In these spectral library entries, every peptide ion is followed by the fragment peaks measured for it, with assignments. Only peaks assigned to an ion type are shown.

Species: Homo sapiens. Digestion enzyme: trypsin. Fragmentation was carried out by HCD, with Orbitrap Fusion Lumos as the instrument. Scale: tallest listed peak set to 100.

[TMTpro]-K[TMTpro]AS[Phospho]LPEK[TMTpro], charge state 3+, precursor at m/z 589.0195
(305.214,4) intact tag
(369.262,4) b(1)^2
(404.780,4) b(2)^2
(439.291,11) b(3)-H3PO4^2
(451.320,11) y(1)
(495.833,13) b(4)-H3PO4^2
(556.360,100) precursor-H3PO4^3
(580.362,2) y(2)
(608.880,3) b(6)-H3PO4^2
(677.415,18) y(3)
(790.499,5) y(4)
(808.552,2) b(2)
(859.520,3) y(5)-H3PO4
(930.557,4) y(6)-H3PO4
(990.658,3) b(4)-H3PO4
Probability correct: 99%